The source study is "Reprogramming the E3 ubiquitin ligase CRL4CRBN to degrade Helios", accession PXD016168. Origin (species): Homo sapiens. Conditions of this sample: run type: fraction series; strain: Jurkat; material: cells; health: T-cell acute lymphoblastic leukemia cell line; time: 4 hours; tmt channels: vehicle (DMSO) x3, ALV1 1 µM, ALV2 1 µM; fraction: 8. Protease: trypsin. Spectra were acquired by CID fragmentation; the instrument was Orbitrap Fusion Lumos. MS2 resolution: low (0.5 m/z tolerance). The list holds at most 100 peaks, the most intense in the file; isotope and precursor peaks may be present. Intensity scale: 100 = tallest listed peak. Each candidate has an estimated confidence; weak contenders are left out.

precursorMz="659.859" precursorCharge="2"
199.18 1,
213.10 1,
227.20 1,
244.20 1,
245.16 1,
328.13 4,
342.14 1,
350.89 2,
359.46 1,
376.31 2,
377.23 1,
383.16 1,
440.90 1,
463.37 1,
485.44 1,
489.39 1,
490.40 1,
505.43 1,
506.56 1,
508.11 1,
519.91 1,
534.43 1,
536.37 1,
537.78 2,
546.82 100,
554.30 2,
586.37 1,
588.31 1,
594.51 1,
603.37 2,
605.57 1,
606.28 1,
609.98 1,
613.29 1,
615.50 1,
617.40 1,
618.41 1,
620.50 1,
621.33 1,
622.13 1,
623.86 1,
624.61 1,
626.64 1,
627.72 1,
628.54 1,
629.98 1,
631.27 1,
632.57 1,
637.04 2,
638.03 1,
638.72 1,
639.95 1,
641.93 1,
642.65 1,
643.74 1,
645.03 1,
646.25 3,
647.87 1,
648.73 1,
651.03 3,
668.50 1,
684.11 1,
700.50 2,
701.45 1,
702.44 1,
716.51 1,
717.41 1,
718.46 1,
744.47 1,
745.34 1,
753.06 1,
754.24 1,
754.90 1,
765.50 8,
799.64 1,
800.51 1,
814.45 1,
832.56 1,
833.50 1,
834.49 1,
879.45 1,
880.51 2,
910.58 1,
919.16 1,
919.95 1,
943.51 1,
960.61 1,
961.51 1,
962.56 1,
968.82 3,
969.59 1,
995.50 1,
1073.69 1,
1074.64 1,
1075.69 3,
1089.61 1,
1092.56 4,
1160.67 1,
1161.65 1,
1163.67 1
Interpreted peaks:
y1: 376.31
y4: 765.50
y7: 1092.56
y7^2: 546.82
b5: 554.30
y7-NH3: 1075.69
parent-H2O^2: 651.03
y1+i: 377.23
Assignment: LLPDDPYEK[+229.1629] (confidence 99%)
PTMs: a TMT 6/10/11-plex tag on K9
Formula: C58[13C]4H96N11[15N]O19
Theoretical neutral mass: 1317.7019 Da
Order not shown by the fragments: P3-D5, P6-E8